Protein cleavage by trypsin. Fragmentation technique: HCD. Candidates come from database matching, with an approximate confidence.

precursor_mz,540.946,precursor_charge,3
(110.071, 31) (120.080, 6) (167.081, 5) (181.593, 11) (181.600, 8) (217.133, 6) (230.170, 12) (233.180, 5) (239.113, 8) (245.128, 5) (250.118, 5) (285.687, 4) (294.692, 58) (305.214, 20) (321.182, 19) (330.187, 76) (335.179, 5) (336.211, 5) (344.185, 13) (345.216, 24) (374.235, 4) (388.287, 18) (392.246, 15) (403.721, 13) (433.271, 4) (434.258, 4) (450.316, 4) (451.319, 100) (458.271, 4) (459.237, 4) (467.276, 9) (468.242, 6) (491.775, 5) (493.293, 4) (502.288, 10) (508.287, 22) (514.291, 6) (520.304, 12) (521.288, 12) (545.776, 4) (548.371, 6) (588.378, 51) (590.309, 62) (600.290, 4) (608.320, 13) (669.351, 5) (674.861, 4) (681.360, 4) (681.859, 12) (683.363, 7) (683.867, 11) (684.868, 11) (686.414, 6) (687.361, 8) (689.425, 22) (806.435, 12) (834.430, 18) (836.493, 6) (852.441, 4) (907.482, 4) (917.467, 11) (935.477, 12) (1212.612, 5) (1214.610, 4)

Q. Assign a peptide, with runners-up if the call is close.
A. {"(tmtpro)-SES(ph)PFTHK(tmtpro)": "99%"}

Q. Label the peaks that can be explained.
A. {"immonium H": 110.071, "immonium F": 120.080, "internal PF-CO": 217.133, "internal TH": 239.113, "internal PF": 245.128, "y2(2+)": 294.692, "cleaved tag": 305.214, "y3-H2O(2+)": 336.211, "y3(2+)": 345.216, "b1": 392.246, "y1": 451.319, "y5-H2O(2+)": 458.271, "y5(2+)": 467.276, "a2": 493.293, "parent-H3PO4(3+)": 508.287, "b2": 521.288, "y2": 588.378, "b3-H3PO4": 590.309, "b4-H3PO4": 687.361, "y3": 689.425, "b5-H3PO4": 834.430, "y4": 836.493, "b6-H3PO4": 935.477}